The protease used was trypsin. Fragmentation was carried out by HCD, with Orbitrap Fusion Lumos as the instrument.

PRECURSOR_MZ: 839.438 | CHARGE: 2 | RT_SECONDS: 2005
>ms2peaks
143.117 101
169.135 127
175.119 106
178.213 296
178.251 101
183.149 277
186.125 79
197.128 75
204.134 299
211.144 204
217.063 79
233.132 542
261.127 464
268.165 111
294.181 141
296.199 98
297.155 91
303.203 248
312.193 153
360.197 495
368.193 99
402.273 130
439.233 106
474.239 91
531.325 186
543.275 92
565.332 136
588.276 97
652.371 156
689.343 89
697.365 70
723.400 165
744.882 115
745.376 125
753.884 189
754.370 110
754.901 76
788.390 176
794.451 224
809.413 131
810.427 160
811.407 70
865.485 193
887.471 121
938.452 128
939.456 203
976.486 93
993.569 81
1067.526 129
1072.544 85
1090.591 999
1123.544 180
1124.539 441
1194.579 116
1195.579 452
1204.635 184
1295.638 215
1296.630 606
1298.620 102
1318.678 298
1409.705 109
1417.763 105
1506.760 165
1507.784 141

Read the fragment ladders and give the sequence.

At charge 2+, a precursor m/z of 839.438 gives a neutral mass of 1676.861 Da.

y fragments, read from the C-terminus, starting with one water and one proton (19.018):
y2 204.134: +185.116 = a mass that would fit G + K
y3 303.203: +99.069 = V
y4 402.273: +99.070 = V
y5 565.332: +163.059 = Y
y6 652.371: +87.039 = S
y7 723.400: +71.029 = A
y8 794.451: +71.051 = A
y9 865.485: +71.034 = A
y11 1090.591: +225.106 = a mass that would fit P + Q
y12 1204.635: +114.044 = N
y13 1318.678: +114.043 = N
y14 1417.763: +99.085 = V
From the last y ion up to MH+: 260.11 = a mass that would fit L/I + M(+15.99), or P + Y

b ladder, read from the N-terminal end, beginning with a proton (1.007):
b2 261.127: +260.120 = a mass that would fit L/I + M(+15.99), or P + Y
b3 360.197: +99.070 = V
b4 474.239: +114.042 = N
b5 588.276: +114.037 = N

Putting the steps together: {260.120}VNN{225.106}AAASYVV{185.116}. This is not a full sequence.

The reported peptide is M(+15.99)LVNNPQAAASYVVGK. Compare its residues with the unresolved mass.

M(+15.99)L weighs 260.119, for the gap of 260.120.
PQ weighs 225.111, for the gap of 225.106.
GK weighs 185.116, for the gap of 185.116.
The peptide's calculated mass is 1676.856 Da.

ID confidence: firm
Interpreted peaks:
y2+ +GK	204.134
y3+ +V	303.203
y4+ +V	402.273
y5+ +Y	565.332
y6+ +S	652.371
y7+ +A	723.400
y8+ +A	794.451
y9+ +A	865.485
y11+ +PQ	1090.591
y12+ +N	1204.635
y13+ +N	1318.678
y14+ +V	1417.763
b2+ +M(+15.99)L	261.127
b3+ +V	360.197
b4+ +N	474.239
b5+ +N	588.276
y2-H2O+	186.125
b2-CH4SO+	197.128
b3-CH4SO+	296.199
b9-NH3+	938.452
a2+	233.132
int. PQA	297.155
int. PQAA	368.193
int. PQAAA	439.233